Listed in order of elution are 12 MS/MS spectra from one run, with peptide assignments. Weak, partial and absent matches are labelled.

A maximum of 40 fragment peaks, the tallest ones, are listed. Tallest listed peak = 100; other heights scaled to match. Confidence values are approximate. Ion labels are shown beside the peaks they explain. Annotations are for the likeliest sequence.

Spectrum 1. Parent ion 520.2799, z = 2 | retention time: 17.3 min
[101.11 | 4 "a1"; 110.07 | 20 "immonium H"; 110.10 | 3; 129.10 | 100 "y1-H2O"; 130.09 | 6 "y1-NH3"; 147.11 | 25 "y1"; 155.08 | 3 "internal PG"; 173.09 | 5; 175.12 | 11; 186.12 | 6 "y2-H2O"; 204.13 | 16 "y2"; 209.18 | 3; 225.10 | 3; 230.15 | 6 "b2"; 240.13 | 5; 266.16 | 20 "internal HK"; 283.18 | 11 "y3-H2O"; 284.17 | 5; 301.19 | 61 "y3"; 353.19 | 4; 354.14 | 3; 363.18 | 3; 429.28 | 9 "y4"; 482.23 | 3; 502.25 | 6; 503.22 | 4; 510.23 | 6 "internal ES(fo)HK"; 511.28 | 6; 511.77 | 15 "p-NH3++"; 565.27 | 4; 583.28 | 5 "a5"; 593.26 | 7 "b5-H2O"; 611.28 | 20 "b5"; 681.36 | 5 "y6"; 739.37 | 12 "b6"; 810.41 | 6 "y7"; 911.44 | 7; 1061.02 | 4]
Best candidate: KTES(fo)HKPGK
ID confidence: more likely than not, 80%
Other contenders: KTESHK(fo)PGK (less likely, 5%)
The peaks do not settle the modification site.
Protein: Histone H2A type 2-B (H2AC21, Q8IUE6)
Neutral mass: 1038.545 Da

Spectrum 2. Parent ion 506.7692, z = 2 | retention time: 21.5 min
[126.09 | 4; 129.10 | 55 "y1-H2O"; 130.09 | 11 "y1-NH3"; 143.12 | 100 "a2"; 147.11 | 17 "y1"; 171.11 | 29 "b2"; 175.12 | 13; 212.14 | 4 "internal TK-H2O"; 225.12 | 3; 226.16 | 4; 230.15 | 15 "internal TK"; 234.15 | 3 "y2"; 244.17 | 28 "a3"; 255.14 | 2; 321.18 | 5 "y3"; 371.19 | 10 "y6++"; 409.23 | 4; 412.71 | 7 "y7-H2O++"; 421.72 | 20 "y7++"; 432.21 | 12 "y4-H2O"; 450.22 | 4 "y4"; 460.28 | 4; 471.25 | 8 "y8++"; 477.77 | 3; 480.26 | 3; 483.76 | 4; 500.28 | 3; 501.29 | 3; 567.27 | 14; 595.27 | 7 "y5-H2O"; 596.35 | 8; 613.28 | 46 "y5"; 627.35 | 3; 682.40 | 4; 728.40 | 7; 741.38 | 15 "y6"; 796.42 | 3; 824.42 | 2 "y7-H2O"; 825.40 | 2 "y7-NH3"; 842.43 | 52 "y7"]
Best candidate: AVTKYT(fo)SSK
ID confidence: highly likely, 85%
Other contenders: AVTKYTS(fo)SK (less likely, 5%)
The peaks do not settle the modification site.
Modifications: formylation on T6
Theoretical neutral mass: 1011.5237 Da
Mass error: +0.2 ppm
Neutral mass: 1011.524 Da

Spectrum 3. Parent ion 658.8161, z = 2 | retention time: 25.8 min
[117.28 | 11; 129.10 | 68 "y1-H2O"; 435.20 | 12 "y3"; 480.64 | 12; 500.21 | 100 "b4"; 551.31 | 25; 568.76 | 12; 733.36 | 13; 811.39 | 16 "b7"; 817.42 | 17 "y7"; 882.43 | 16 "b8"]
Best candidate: (ac)-RGEDPTIAC(cam)QK
ID confidence: less likely, 35%
Neutral mass: 1315.618 Da

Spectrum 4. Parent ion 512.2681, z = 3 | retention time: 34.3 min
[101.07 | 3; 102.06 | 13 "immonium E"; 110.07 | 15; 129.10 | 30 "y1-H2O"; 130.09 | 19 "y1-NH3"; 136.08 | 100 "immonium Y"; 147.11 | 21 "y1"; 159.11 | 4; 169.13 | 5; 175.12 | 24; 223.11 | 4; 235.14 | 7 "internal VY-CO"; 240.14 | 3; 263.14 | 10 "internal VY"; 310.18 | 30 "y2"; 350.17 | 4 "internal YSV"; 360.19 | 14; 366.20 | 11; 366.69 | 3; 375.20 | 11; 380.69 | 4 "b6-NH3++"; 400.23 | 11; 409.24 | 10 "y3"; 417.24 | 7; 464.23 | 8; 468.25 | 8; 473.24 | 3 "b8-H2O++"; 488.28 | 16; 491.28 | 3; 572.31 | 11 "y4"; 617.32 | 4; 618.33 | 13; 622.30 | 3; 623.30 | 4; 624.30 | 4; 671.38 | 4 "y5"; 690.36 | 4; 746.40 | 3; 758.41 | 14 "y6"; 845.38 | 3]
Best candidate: (+26)-SRKESYSVYVYK
ID confidence: more likely than not, 70%
Neutral mass: 1533.782 Da

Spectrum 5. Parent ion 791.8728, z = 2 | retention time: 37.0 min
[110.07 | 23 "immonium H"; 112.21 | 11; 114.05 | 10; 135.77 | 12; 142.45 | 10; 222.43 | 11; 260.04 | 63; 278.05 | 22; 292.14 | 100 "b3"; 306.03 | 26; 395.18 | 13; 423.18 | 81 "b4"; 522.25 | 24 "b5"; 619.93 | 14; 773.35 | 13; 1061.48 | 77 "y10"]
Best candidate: (+26)-AGHMVPSDQGDMALK
ID confidence: less likely, 35%
Neutral mass: 1581.731 Da

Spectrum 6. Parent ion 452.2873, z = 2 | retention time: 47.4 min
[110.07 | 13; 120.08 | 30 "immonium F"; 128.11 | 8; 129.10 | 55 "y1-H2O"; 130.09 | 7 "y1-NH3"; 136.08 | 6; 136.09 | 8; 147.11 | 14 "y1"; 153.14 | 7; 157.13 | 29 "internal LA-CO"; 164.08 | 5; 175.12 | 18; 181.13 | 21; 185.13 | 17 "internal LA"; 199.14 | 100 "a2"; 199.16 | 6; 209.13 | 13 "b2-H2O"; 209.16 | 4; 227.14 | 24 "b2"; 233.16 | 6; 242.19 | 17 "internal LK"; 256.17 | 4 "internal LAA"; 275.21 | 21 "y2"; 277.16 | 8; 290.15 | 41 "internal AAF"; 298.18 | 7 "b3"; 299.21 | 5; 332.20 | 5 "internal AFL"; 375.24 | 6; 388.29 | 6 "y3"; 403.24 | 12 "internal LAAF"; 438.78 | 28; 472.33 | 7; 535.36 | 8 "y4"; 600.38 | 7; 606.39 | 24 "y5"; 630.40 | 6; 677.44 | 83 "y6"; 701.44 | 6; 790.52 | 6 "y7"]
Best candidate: (ac)-ALAAFLKK
ID confidence: highly likely, 85%
Modifications: acetylation on the N-terminus
Theoretical neutral mass: 902.5589 Da
Mass error: +1.2 ppm
Protein: Small ribosomal subunit protein eS19 (RPS19, P39019)
Neutral mass: 902.560 Da

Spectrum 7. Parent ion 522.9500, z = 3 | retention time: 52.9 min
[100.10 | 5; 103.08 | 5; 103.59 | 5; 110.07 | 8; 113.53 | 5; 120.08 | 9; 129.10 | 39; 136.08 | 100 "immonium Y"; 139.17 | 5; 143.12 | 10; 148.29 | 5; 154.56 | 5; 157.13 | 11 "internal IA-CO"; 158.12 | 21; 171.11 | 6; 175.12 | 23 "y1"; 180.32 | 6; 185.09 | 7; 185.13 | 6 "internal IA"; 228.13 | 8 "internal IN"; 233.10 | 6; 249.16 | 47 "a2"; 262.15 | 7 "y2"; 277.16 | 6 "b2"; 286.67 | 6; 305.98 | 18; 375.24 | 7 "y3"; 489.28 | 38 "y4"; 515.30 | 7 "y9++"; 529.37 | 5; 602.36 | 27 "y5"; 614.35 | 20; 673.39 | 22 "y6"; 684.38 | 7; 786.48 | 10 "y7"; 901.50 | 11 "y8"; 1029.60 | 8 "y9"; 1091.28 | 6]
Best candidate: YLEMKDIAINISR at M+1
ID confidence: almost certain, 99%
Modifications: none
Theoretical neutral mass: 1564.8283 Da
Protein: Biogenesis of lysosome-related organelles complex 1 subunit 2 (BLOC1S2, Q6QNY1)
Neutral mass: 1565.828 Da (M+1 peak)

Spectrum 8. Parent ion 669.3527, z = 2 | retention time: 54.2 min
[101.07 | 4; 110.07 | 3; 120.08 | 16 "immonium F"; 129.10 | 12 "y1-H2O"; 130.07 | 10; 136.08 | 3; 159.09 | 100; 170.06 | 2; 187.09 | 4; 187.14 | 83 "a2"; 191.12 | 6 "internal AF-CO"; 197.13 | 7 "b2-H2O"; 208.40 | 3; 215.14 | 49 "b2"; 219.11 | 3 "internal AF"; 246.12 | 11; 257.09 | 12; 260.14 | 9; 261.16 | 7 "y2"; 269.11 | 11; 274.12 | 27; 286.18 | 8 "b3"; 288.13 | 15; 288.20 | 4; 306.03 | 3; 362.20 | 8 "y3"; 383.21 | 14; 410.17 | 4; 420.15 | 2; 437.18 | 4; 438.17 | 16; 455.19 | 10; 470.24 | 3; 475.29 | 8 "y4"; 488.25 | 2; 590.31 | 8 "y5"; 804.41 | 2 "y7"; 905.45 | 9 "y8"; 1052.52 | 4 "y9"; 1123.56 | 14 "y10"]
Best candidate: TLAFTS(fo)VDLTNK
ID confidence: highly likely, 85%
Modifications: formylation on S6
Theoretical neutral mass: 1336.6874 Da
Mass error: +2.5 ppm
Protein: Acyl-coenzyme A thioesterase 13 (ACOT13, Q9NPJ3)
Neutral mass: 1336.691 Da

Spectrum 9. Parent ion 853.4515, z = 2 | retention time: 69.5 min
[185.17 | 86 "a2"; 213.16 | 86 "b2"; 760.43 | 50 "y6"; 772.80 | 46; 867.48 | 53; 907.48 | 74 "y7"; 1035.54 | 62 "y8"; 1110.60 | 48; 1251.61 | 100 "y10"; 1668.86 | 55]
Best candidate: VLLESEQFLT(fo)ELTR
ID confidence: less likely, 20%
Other contenders: VLLESEQFLTELT(fo)R (less likely, 20%)
The peaks do not settle the modification site.
Neutral mass: 1704.888 Da

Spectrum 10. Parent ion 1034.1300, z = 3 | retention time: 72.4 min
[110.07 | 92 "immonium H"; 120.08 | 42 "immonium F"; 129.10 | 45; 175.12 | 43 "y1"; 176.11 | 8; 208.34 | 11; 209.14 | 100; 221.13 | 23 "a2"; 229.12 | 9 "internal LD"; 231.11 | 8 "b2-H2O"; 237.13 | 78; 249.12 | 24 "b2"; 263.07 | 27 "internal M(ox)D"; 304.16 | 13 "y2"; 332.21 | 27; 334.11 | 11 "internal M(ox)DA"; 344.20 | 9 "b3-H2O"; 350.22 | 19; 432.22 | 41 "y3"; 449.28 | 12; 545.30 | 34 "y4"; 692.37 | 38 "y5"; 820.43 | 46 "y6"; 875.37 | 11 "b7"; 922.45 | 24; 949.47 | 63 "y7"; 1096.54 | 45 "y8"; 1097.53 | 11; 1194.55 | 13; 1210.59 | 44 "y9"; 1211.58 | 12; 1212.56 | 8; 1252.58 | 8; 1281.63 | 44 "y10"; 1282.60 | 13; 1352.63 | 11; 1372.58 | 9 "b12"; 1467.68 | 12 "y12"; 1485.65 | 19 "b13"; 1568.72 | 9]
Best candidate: FTLDC(cam)THPVEDGIM(ox)DAANFEQFLQER at M+1
ID confidence: highly likely, 90%
Modifications: carbamidomethylation on C5 and oxidation on M14
Theoretical neutral mass: 3098.3750 Da
Protein: Large ribosomal subunit protein eL22 (RPL22, P35268)
Neutral mass: 3099.368 Da (M+1 peak)

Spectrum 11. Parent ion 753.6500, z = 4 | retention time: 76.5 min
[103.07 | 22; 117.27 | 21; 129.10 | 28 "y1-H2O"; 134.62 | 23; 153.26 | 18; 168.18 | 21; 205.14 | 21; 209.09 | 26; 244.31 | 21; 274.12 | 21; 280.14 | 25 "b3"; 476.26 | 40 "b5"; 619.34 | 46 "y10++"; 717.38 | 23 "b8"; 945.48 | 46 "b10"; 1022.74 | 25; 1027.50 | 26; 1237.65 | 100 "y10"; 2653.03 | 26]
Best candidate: AAHPVPGSLDIC(cam)LITEVPLEEMIQHLK at M+1
ID confidence: about even, 60%
Neutral mass: 3010.571 Da (M+1 peak)

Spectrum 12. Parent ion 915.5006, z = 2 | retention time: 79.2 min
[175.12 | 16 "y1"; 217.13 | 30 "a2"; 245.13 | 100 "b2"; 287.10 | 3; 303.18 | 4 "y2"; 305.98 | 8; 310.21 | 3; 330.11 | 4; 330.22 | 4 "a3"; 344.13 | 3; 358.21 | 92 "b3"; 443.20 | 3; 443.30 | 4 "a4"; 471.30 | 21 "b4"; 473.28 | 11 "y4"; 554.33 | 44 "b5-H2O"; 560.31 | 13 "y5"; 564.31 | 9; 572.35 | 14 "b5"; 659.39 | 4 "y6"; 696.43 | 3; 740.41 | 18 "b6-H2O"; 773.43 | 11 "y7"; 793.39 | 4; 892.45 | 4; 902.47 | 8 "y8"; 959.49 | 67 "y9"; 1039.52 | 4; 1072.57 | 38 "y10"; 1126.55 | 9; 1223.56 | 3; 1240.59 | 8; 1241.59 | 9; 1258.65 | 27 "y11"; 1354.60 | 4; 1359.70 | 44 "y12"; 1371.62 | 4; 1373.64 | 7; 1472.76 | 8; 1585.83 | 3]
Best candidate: (+26)-FALITWIGENVSGLQR
ID confidence: highly likely, 90%
Modifications: an acetaldehyde adduct on the N-terminus
Theoretical neutral mass: 1828.9836 Da
Mass error: +1.7 ppm
Protein: Coactosin-like protein (COTL1, Q14019)
Neutral mass: 1828.987 Da

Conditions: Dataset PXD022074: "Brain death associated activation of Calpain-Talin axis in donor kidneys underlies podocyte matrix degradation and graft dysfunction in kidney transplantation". Derived from Homo sapiens. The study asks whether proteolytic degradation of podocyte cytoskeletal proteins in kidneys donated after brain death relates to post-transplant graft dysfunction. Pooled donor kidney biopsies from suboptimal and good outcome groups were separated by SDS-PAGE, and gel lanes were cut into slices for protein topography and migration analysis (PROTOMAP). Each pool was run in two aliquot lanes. Sample details: run type: fraction series; material: kidney cortex biopsy, pooled; fraction: gel slice 22. The peptides come from proteins digested with trypsin. The spectra were recorded on Q Exactive HF.